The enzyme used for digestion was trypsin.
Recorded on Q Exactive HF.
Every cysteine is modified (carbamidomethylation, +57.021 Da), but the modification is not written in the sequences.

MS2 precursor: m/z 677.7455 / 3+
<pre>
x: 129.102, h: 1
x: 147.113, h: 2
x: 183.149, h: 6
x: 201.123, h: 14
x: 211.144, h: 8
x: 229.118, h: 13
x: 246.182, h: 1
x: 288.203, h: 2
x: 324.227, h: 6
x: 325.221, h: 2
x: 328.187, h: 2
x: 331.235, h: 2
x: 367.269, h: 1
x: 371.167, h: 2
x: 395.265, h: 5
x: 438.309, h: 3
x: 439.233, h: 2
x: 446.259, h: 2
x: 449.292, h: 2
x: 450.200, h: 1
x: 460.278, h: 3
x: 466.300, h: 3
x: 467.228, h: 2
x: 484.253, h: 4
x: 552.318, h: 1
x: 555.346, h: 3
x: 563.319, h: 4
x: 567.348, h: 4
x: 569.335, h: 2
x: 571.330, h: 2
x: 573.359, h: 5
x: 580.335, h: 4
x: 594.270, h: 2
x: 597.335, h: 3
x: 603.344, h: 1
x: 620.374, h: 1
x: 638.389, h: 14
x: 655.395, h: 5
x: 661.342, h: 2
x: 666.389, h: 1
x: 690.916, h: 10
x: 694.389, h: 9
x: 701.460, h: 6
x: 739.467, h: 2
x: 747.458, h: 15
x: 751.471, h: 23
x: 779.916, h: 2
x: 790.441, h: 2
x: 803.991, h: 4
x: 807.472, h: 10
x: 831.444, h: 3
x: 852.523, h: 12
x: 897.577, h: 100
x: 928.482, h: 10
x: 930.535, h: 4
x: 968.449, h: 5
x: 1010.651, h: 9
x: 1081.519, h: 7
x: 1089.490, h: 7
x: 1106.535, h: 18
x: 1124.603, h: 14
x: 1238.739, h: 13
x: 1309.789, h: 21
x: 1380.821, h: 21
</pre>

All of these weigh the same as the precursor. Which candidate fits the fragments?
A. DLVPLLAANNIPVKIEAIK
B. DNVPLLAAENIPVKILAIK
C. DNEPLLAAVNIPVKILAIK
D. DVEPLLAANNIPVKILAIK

A, sequence DLVPLLAANNIPVKIEAIK.

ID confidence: 99%
Fragment assignments: [(129.10, "y1-H2O+"), (147.11, "y1+"), (183.15, "PL-CO internal"), (201.12, "a2+"), (211.14, "PL internal"), (229.12, "b2+"), (324.23, "PLL internal"), (325.22, "PVK internal"), (328.19, "b3+"), (331.24, "y3+"), (371.17, "AANN internal"), (395.27, "PLLA internal"), (438.31, "IPVK internal"), (439.23, "NNIP internal"), (449.29, "y8++"), (460.28, "y4+"), (466.30, "PLLAA internal"), (555.35, "y5-H2O+"), (567.35, "PVKIE internal"), (573.36, "y5+"), (638.39, "PVKIEA internal"), (655.40, "y12++"), (690.92, "y13++"), (701.46, "y6+"), (747.46, "y14++"), (803.99, "y15++"), (852.52, "y16++"), (897.58, "y8+"), (1010.65, "y9+"), (1238.74, "y11+"), (1309.79, "y12+"), (1380.82, "y13+")]